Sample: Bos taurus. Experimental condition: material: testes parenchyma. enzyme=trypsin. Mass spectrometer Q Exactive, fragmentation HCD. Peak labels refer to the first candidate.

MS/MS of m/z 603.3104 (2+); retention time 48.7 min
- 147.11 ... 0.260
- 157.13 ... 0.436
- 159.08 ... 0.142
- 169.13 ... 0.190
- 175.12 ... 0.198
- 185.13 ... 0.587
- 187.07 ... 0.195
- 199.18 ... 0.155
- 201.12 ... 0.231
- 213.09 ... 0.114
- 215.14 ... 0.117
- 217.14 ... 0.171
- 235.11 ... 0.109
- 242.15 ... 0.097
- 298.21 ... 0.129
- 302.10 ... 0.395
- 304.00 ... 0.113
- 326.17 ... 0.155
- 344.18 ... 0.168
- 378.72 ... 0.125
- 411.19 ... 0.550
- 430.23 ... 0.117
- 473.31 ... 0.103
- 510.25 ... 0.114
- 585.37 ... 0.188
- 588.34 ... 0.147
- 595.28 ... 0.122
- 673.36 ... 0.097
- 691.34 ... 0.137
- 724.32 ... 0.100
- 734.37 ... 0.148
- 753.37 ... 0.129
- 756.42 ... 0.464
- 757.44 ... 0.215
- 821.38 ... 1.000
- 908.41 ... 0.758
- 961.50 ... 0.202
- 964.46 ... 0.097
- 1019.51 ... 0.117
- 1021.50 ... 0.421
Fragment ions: 175.12 y1 +R; 595.28 y4 +EYQ; 724.32 y5 +E; 821.38 y6 +P; 411.19 y6^2; 908.41 y7 +S; 1021.50 y8 +L; 185.13 b2 +AL; 298.21 b3 +L; 157.13 a2; 201.12 int(LS)
Suggested sequence: ALLSPEEYQR
P(correct): 99%
Alternative assignments: none in contention
Mods: none
Formula: C53H84N14O18
Calculated mass: 1204.6088 Da
Precursor mass error: -2.1 ppm
Bonds covered: 6 of 9
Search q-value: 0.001
Taxon: Bos taurus
Neutral mass: 1204.606 Da
Residues the ladder does not order: A1-L2, E7-Q9